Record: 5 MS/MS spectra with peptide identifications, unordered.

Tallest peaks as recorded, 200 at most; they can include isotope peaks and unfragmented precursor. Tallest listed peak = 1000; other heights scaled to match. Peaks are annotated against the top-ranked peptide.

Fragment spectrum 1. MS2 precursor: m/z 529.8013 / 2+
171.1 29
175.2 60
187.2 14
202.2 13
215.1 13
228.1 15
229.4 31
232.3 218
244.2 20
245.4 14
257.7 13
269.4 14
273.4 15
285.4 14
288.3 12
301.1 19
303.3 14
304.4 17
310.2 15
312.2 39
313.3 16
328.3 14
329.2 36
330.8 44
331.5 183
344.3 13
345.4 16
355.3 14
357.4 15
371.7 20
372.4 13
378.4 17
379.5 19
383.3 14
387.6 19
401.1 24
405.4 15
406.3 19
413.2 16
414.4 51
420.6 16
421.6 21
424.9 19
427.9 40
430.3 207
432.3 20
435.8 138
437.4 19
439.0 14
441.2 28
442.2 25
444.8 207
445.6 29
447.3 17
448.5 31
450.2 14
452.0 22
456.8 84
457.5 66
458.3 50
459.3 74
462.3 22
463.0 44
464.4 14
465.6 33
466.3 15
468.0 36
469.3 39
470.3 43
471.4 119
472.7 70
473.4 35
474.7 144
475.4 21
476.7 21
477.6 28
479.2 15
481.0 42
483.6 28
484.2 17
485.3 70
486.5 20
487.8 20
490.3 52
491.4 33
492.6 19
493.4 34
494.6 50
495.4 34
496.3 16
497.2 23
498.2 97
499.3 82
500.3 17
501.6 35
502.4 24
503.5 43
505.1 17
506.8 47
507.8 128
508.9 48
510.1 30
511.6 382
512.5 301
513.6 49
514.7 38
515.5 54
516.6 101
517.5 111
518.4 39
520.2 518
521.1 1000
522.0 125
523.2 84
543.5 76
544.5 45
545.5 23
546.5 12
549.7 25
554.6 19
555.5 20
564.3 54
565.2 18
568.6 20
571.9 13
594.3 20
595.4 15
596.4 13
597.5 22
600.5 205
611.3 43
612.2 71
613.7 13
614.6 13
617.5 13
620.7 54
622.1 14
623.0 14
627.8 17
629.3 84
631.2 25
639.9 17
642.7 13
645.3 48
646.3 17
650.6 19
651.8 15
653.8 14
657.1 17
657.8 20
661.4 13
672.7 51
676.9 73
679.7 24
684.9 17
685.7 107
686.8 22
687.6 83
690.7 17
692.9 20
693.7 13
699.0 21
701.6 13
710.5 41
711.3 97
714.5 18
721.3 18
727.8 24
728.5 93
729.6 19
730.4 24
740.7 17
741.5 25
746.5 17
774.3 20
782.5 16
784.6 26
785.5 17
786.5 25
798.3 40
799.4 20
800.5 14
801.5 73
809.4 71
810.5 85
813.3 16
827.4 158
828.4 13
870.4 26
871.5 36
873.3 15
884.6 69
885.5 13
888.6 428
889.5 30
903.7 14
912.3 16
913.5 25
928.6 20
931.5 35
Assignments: y1 at 175.2 | y2 at 232.3 | y3 at 331.5 | y4 at 430.3 | y5 at 543.5 | y6 at 600.5 | y7 at 687.6 | y8 at 801.5 | y9 at 888.6 | y9++ at 444.8 | b2 at 171.1 | b5 at 459.3 | b7 at 629.3 | b8 at 728.5 | b9 at 827.4 | b10 at 884.6 | b6-H2O at 498.2 | b8-H2O at 710.5 | b8-NH3 at 711.3 | b9-NH3 at 810.5 | prec-H2O++ at 521.1 | b8 iso1 at 729.6 | b9 iso1 at 828.4 | b10 iso1 at 885.5 | y9 iso1 at 889.5
Matches:
  AVSNSGLVVGR (firm, 99%)
Theoretical neutral mass: 1057.5880 Da
Backbone bonds with an ion: 9 of 10
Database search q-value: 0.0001
Observed mass: 1057.588 Da

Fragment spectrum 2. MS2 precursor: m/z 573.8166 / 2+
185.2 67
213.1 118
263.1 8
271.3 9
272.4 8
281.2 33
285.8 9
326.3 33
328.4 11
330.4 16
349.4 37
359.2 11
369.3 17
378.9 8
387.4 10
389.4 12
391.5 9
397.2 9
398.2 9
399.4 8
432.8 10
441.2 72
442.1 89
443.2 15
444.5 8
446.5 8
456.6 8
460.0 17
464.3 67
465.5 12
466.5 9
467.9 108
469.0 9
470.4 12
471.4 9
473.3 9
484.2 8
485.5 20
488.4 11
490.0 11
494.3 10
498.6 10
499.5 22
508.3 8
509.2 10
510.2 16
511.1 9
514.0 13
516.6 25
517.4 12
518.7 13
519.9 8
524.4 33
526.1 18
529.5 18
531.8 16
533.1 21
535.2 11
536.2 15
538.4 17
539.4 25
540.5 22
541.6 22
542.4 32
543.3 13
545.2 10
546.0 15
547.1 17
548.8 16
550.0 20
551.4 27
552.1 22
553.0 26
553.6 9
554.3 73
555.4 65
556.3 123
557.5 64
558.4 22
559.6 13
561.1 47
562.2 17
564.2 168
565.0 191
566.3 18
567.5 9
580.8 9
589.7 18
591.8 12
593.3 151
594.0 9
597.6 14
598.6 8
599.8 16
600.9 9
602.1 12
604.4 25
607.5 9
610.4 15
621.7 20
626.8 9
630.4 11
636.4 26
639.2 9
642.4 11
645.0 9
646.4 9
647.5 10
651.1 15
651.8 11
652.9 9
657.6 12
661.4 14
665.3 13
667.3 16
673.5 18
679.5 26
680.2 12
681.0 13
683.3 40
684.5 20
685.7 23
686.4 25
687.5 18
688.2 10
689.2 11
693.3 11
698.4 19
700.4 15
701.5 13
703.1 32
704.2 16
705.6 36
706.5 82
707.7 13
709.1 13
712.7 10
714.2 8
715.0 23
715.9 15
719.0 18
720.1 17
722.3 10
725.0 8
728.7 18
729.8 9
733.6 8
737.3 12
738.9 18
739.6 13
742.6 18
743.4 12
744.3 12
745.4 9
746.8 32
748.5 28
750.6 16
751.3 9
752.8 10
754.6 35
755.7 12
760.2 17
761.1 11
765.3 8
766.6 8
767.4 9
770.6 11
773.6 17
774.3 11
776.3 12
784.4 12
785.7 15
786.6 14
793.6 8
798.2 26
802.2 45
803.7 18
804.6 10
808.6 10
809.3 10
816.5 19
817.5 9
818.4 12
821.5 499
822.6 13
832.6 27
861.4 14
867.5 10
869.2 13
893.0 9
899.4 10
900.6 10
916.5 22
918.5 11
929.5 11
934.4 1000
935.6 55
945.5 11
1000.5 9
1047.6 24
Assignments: y3 at 349.4 | y4 at 464.3 | y5 at 593.3 | y6 at 706.5 | y7 at 821.5 | y8 at 934.4 | y8++ at 467.9 | y9 at 1047.6 | y9++ at 524.4 | b2 at 213.1 | b3 at 326.3 | b4 at 441.2 | b5 at 554.3 | b6 at 683.3 | y8-H2O at 916.5 | a2 at 185.2 | prec-H2O++ at 565.0 | y4 iso1 at 465.5 | y7 iso1 at 822.6 | y8 iso1 at 935.6
Matches:
  VLIDLEDTTK (firm, 99%)
Theoretical neutral mass: 1145.6180 Da
Backbone bonds with an ion: 7 of 9
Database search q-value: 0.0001
Observed mass: 1145.619 Da

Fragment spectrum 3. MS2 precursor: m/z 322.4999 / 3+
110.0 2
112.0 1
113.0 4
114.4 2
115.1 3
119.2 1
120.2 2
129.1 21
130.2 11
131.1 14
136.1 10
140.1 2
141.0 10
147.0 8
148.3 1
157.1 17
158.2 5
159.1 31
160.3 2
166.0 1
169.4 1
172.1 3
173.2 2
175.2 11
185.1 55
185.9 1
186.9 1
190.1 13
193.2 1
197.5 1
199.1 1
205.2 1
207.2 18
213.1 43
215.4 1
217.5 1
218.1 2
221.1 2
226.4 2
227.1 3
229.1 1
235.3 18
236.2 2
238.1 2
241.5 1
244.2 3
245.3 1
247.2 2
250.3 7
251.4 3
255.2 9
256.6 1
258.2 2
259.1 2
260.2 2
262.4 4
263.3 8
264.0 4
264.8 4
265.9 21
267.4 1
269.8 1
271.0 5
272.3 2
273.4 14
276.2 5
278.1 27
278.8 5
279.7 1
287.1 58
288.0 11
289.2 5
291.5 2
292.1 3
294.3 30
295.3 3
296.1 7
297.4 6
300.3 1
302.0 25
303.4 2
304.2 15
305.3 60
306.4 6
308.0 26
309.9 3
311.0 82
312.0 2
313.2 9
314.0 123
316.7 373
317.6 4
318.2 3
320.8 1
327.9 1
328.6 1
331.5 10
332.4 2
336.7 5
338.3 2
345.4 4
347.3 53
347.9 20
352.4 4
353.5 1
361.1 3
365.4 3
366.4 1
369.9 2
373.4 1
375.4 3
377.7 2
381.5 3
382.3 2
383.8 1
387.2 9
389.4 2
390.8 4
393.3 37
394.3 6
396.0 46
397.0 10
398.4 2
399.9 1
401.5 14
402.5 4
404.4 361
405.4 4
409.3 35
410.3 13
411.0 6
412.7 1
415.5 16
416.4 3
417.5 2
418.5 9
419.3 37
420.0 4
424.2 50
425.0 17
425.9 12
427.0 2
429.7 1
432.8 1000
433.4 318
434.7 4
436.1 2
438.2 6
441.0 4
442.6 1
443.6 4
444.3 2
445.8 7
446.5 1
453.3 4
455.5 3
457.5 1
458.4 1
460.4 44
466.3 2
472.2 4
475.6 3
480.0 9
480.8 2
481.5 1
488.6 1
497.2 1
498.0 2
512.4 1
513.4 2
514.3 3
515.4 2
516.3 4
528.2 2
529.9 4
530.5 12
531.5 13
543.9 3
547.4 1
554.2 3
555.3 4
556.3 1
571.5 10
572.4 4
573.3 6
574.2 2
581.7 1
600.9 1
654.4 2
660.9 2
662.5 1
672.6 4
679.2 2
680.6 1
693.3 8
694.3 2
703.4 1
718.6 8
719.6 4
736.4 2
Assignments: y2 at 294.3 | y3 at 393.3 | y4++ at 265.9 | y5++ at 347.3 | y6++ at 404.4 | y7++ at 432.8 | b2 at 159.1 | b5++ at 287.1 | y1-H2O at 129.1 | b5-H2O++ at 278.1 | prec-H2O+++ at 316.7 | y3 iso1 at 394.3
Matches:
  TGNYHVFK (firm, 99%)
Theoretical neutral mass: 964.4767 Da
Backbone bonds with an ion: 6 of 7
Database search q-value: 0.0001
Observed mass: 964.478 Da

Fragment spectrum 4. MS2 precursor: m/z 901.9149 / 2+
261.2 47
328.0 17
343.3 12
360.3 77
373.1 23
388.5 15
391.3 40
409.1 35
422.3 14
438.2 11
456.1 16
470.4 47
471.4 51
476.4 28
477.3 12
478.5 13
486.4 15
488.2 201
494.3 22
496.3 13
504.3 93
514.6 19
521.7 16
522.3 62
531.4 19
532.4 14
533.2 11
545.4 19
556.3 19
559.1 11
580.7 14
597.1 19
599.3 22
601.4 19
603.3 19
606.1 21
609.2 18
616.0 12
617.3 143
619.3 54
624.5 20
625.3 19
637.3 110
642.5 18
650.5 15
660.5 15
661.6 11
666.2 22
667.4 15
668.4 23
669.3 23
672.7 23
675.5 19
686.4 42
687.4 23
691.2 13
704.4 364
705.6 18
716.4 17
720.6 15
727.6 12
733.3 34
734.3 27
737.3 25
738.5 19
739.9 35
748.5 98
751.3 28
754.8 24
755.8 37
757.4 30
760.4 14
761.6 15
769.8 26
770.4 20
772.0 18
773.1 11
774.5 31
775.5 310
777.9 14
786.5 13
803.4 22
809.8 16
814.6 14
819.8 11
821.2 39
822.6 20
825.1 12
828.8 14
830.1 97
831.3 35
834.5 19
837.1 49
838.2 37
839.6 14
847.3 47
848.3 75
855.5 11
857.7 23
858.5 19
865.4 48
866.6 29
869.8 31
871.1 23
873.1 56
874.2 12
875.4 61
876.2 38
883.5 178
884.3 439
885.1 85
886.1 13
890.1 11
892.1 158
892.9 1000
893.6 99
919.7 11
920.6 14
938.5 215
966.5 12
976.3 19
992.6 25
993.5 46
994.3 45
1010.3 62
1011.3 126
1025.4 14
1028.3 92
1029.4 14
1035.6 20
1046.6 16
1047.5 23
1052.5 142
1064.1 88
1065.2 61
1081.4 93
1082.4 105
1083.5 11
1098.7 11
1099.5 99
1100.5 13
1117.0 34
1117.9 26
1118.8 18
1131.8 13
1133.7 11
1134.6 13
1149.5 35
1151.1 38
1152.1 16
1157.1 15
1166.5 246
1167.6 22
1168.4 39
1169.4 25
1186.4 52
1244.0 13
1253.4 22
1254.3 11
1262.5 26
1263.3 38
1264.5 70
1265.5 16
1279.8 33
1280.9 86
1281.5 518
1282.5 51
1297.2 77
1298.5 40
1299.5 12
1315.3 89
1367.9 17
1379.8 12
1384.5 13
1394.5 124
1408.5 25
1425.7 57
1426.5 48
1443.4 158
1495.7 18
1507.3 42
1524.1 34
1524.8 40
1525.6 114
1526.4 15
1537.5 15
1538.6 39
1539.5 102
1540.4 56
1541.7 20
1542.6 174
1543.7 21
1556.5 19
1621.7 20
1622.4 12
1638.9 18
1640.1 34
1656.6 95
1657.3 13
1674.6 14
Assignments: y2 at 261.2 | y3 at 360.3 | y4 at 488.2 | y5 at 617.3 | y6 at 704.4 | y7 at 775.5 | y8 at 938.5 | y9 at 1052.5 | y10 at 1166.5 | y11 at 1281.5 | y12 at 1394.5 | y13++ at 748.5 | y14++ at 830.1 | b4 at 409.1 | b5 at 522.3 | b6 at 637.3 | b7 at 751.3 | b8 at 865.4 | b9 at 1028.3 | b10 at 1099.5 | b11 at 1186.4 | b14 at 1542.6 | b15 at 1656.6 | y5-H2O at 599.3 | y6-H2O at 686.4 | y7-H2O at 757.4 | y10-NH3 at 1149.5 | b4-H2O at 391.3 | b5-H2O at 504.3 | b6-H2O at 619.3 | b7-H2O at 733.3 | b8-H2O at 847.3 | b8-NH3 at 848.3 | b9-NH3 at 1011.3 | b10-H2O at 1081.4 | b10-NH3 at 1082.4 | b11-H2O at 1168.4 | b14-NH3 at 1525.6 | a5 at 494.3 | prec-H2O++ at 892.9 | b8 iso1 at 866.6 | b9 iso1 at 1029.4 | b10-NH3 iso1 at 1083.5 | b10 iso1 at 1100.5 | y10 iso1 at 1167.6 | y11 iso1 at 1282.5 | b14 iso1 at 1543.7
Matches:
  SGYTLDNNYASEQVNK (firm, 99%)
Theoretical neutral mass: 1801.8119 Da
Backbone bonds with an ion: 14 of 15
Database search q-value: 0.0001
Observed mass: 1801.815 Da

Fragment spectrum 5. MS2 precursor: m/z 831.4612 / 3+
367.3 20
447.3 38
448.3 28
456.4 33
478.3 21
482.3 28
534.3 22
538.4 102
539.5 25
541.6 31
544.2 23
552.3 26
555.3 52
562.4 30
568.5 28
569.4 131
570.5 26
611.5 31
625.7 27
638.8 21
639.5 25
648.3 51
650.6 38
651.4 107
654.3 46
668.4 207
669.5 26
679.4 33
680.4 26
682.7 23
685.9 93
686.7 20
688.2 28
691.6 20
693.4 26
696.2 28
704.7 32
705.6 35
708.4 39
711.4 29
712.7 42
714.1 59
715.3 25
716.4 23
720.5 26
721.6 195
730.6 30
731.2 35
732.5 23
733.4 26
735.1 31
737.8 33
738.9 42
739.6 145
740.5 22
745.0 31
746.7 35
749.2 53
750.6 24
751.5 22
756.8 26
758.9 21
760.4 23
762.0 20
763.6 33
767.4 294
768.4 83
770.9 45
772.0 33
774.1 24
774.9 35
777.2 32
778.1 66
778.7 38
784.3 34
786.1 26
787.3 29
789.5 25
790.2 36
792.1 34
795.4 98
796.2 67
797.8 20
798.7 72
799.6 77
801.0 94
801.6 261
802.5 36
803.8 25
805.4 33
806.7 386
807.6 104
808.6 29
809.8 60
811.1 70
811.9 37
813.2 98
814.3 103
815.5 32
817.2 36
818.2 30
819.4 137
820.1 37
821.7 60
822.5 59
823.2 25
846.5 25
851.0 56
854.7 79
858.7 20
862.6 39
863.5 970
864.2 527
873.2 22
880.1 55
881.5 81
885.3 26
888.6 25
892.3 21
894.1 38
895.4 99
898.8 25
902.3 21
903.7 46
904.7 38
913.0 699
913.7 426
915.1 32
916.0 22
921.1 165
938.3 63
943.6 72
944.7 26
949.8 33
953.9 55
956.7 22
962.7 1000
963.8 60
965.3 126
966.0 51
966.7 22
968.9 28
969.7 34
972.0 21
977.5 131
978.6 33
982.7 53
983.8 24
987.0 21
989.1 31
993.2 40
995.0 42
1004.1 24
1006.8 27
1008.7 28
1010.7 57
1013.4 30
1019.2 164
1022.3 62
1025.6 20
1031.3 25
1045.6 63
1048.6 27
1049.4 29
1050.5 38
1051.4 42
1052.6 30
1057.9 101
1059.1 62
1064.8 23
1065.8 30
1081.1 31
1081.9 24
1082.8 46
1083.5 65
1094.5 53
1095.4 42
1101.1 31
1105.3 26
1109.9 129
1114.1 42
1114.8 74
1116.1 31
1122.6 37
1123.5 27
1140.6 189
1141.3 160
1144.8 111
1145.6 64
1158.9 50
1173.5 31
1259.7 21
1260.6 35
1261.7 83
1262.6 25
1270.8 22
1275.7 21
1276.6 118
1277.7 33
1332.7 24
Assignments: y9 at 895.4 | y13++ at 685.9 | y14++ at 721.6 | y16++ at 806.7 | y18++ at 863.5 | y19++ at 913.0 | y20++ at 962.7 | y21++ at 1019.2 | y23++ at 1140.6 | b5 at 569.4 | b6 at 668.4 | b7 at 767.4 | b9 at 881.5 | b6-NH3 at 651.4 | b5 iso1 at 570.5 | b7 iso1 at 768.4
Matches:
  IVDQLVVGGGIANTFIAAQGHNIGK (firm, 98%)
Theoretical neutral mass: 2491.3547 Da
Backbone bonds with an ion: 9 of 24
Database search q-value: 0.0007
Observed mass: 2491.362 Da

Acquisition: Species in the dataset: Bathymodiolus thermophilus and Bathymodiolus azoricus. The sample: material: gill tissue. For digestion, trypsin was used. MS2 resolution: low (0.5 m/z tolerance).